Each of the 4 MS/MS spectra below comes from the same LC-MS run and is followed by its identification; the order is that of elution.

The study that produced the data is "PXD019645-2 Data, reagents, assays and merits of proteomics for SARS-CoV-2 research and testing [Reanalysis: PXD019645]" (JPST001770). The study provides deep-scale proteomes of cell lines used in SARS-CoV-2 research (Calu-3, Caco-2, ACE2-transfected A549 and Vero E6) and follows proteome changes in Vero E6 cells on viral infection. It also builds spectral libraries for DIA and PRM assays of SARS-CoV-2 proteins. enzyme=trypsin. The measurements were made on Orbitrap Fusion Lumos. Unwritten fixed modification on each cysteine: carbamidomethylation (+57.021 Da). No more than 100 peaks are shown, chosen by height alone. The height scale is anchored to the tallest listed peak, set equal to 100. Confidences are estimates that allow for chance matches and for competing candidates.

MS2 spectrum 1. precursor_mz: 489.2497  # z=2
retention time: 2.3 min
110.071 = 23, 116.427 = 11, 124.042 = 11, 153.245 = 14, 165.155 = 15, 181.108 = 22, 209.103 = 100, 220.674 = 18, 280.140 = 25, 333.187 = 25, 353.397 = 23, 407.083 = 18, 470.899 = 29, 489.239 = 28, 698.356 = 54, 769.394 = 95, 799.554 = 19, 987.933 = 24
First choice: AHAHLDTGR (prob. 90%)
Modifications: none | Precursor error: +1.0 ppm
Fragment assignments: imm H at 110.071 | a2 at 181.108 | b2 at 209.103 | b3 at 280.140 | y3 at 333.187 | y6 at 698.356 | y7 at 769.394

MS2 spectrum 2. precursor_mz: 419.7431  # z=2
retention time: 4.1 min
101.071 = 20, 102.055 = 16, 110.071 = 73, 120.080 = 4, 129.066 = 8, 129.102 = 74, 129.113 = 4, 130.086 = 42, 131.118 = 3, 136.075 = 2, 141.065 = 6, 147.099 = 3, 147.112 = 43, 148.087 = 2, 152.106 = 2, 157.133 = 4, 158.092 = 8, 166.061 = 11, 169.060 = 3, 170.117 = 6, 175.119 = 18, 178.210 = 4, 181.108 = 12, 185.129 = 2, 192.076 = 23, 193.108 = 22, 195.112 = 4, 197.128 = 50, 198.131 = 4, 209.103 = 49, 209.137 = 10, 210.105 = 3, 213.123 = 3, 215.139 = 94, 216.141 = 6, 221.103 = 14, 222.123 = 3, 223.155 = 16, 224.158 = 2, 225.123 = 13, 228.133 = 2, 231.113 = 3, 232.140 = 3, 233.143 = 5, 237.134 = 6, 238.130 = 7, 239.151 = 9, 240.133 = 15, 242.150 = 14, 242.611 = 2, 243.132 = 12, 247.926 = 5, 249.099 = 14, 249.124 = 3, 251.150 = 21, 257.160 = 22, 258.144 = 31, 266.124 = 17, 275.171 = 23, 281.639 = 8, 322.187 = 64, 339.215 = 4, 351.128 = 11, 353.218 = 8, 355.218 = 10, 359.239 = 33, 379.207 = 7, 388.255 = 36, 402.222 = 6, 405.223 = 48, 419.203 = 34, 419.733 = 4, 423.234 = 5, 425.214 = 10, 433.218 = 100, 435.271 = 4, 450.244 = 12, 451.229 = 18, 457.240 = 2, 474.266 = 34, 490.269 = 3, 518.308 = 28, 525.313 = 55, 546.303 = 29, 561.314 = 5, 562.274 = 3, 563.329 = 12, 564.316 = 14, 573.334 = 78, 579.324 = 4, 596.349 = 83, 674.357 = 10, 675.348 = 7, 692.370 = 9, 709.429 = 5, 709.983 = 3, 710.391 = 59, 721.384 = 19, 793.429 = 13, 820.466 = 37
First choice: ELAHIQK (prob. 99%)
Modifications: none | Precursor error: +0.9 ppm
Fragment assignments: imm Q at 101.071 | a1 at 102.055 | imm H at 110.071 | y1-H2O at 129.102 | y1-NH3 at 130.086 | y1 at 147.112 | internal-LA-CO at 157.133 | internal-AH-CO at 181.108 | internal-LA at 185.129 | internal-AH at 209.103 | internal-AH isotope at 210.105 | a2 at 215.139 | a2 isotope at 216.141 | internal-HI-CO at 223.155 | internal-HI-CO isotope at 224.158 | b2-H2O at 225.123 | internal-IQ at 242.150 | b2 at 243.132 | internal-HI at 251.150 | y2-H2O at 257.160 | y2-NH3 at 258.144 | y2 at 275.171 | internal-LAH at 322.187 | y6++ at 355.218 | internal-HIQ at 379.207 | y3 at 388.255 | a4 at 423.234 | b4-H2O at 433.218 | internal-LAHI at 435.271 | internal-AHIQ at 450.244 | b4 at 451.229 | y4 at 525.313 | b5-H2O at 546.303 | b5 at 564.316 | y5-NH3 at 579.324 | y5 at 596.349 | b6-H2O at 674.357 | b6-NH3 at 675.348 | b6 at 692.370 | y6 at 709.429

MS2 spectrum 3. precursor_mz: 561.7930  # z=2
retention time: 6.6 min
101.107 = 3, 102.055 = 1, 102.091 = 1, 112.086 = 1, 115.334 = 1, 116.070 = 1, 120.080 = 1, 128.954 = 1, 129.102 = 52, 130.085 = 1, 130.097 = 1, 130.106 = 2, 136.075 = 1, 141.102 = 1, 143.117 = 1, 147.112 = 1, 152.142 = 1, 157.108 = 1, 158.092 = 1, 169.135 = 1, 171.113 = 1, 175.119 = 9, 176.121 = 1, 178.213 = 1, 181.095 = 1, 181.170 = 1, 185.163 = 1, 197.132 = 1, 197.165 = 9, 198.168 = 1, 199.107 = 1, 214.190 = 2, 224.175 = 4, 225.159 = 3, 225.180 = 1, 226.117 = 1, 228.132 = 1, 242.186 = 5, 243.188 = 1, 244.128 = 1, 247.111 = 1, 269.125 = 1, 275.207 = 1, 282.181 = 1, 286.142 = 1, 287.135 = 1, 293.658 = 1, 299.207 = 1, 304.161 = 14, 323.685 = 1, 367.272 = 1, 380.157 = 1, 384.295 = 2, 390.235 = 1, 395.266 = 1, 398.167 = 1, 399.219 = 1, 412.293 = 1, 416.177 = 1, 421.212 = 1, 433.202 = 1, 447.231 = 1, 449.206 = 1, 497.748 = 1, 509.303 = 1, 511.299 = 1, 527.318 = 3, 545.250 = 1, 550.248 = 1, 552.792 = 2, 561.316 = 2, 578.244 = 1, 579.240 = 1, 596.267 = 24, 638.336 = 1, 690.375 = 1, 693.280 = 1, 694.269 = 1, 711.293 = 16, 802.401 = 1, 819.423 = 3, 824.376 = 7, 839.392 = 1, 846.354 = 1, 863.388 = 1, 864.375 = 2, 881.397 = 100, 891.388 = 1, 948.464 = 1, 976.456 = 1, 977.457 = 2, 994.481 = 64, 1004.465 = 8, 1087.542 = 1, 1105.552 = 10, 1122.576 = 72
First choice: KLDSVFEER (prob. 99%)
Modifications: none | Precursor error: -0.2 ppm
Fragment assignments: a1 at 101.107 | imm E at 102.055 | imm R-NH3 at 112.086 | imm F at 120.080 | y1-H2O at 157.108 | y1-NH3 at 158.092 | y1 at 175.119 | y1 isotope at 176.121 | a2 at 214.190 | b2-H2O at 224.175 | b2-NH3 at 225.159 | b2-H2O isotope at 225.180 | b2 at 242.186 | b2 isotope at 243.188 | y2-NH3 at 287.135 | y2 at 304.161 | y3-NH3 at 416.177 | y3 at 433.202 | internal-DSVF at 449.206 | y8++ at 497.748 | parent-H2O++ at 552.792 | b6 at 690.375 | b7-NH3 at 802.401 | b7 at 819.423 | y7-H2O at 863.388 | y7-NH3 at 864.375 | y7 at 881.397 | b8 at 948.464 | y8-NH3 at 977.457 | y8 at 994.481 | parent at 1122.576

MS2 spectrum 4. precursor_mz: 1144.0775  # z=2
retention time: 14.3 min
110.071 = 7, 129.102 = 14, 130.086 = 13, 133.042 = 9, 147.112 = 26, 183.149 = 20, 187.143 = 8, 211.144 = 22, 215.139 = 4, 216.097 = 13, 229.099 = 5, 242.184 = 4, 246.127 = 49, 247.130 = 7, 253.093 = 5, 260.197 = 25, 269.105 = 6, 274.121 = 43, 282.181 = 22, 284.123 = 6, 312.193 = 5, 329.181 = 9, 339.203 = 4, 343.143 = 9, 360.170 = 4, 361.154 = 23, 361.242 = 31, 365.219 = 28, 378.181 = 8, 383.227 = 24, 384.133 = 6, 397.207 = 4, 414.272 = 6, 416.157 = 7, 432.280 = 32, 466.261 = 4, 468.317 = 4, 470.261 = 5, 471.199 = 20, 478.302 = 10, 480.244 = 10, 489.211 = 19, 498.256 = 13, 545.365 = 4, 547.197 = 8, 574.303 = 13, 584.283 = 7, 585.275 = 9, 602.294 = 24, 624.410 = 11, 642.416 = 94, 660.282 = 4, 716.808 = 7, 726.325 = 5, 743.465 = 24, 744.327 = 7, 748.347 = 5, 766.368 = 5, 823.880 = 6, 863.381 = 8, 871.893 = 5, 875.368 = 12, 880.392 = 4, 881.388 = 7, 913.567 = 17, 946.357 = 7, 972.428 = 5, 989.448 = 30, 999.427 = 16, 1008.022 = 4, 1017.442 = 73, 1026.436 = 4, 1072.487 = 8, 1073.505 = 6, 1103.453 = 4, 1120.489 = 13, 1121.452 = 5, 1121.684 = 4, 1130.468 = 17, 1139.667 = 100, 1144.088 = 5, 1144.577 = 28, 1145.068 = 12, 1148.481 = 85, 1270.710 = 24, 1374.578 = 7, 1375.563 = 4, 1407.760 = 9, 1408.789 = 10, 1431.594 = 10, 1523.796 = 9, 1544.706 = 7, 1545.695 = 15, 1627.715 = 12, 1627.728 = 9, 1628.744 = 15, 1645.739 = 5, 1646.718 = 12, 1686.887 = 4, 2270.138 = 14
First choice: CLSQLYDHMPEGLTPLATLK (prob. 99%)
Modifications: only the fixed ones | Precursor error: +0.7 ppm
Fragment assignments: imm H at 110.071 | y1-H2O at 129.102 | y1-NH3 at 130.086 | a1 at 133.042 | y1 at 147.112 | internal-PL-CO at 183.149 | internal-LT-CO at 187.143 | internal-PL at 211.144 | internal-LT at 215.139 | internal-SQ at 216.097 | internal-MP at 229.099 | y2-H2O at 242.184 | a2 at 246.127 | a2 isotope at 247.130 | internal-DH at 253.093 | y2 at 260.197 | internal-HM at 269.105 | b2 at 274.121 | internal-PLA at 282.181 | internal-PEG at 284.123 | internal-LTP at 312.193 | internal-LSQ at 329.181 | b3-H2O at 343.143 | b3 at 361.154 | y3 at 361.242 | internal-TPLA at 383.227 | internal-DHM at 384.133 | internal-PEGL at 397.207 | y4-H2O at 414.272 | internal-YDH at 416.157 | y4 at 432.280 | b4-H2O at 471.199 | b4 at 489.211 | internal-PEGLT at 498.256 | y5 at 545.365 | internal-YDHM at 547.197 | a5 at 574.303 | b5-H2O at 584.283 | b5-NH3 at 585.275 | b5 at 602.294 | y6-H2O at 624.410 | y6 at 642.416 | y7 at 743.465 | b15-NH3++ at 863.381 | b15++ at 871.893 | b7 at 880.392 | y9 at 913.567 | a8 at 989.448 | b8-H2O at 999.427 | b8 at 1017.442 | a9 at 1120.489 | b9-H2O at 1130.468 | y11 at 1139.667 | b9 at 1148.481 | y12 at 1270.710 | b11 at 1374.578 | y13 at 1407.760 | b12 at 1431.594 | b14-H2O at 1627.728 | b14-H2O isotope at 1628.744 | b14 at 1645.739